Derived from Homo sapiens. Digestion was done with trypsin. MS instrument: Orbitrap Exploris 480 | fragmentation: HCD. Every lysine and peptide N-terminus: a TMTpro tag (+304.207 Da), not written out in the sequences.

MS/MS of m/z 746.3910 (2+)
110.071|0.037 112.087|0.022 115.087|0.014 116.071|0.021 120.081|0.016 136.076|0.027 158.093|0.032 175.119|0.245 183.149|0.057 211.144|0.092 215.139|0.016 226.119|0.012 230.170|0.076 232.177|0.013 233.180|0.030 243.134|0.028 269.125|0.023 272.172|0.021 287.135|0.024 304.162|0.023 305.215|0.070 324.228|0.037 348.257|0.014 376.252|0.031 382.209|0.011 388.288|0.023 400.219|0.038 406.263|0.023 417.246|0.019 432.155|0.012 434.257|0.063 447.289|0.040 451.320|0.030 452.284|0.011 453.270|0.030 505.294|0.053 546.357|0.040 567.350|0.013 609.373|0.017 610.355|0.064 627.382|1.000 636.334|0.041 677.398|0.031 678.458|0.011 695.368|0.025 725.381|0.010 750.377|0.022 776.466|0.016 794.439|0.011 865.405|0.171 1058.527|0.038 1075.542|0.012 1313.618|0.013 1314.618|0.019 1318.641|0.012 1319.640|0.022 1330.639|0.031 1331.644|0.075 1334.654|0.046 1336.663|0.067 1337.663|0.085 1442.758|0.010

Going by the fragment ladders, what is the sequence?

Precursor neutral mass is 1490.767 Da (m/z 746.3910, charge state 2+).

Start at 19.018 (water plus a proton) and follow the y series from the C-terminus:
y1 175.119: +156.101 = R
y2 304.162: +129.043 = E
y3 417.246: +113.084 = L/I
y5 627.382: +210.136 = perhaps L/I + P (order unknown)
y? 1058.527: +431.145 = an unresolved gap
Remainder from the last y ion to MH+: 433.25 = E with the terminal +304.21

Start at 1.007 (a proton) and follow the b series from the N-terminus:
b1 434.257: +433.250 = E with the terminal +304.21
b2 505.294: +71.037 = A
b3 636.334: +131.040 = M
b4 750.377: +114.043 = N
b5 865.405: +115.028 = D
b7 1075.542: +210.137 = perhaps L/I + P (order unknown)
MH+ less water exceeds the last b ion by 398.22, corresponding to an unresolved gap

Sequence with mass gaps: EAMND<gap 210.137>LER. L stands for leucine or isoleucine, which have the same mass.

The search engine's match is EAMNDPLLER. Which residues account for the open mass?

- PL: calculated 210.137, observed 210.137
Whole peptide: calculated 1490.772 Da, measured 1490.767.

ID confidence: almost certain
Marked peaks: imm R-NH3 (112.087) | y1-NH3 (158.093) | y1 (175.119) | internal PL-CO (183.149) | internal PL (211.144) | internal LE-CO (215.139) | internal LE (243.134) | y2-NH3 (287.135) | y2 (304.162) | whole tag (305.215) | internal PLL (324.228) | y3-NH3 (400.219) | a1 (406.263) | y3 (417.246) | internal AMND (432.155) | b1 (434.257) | internal PLLE (453.270) | b2 (505.294) | y5-H2O (609.373) | y5-NH3 (610.355) | y5 (627.382) | b3 (636.334) | y6-NH3 (725.381) | b4 (750.377) | b5 (865.405) | y9 (1058.527) | b7 (1075.542)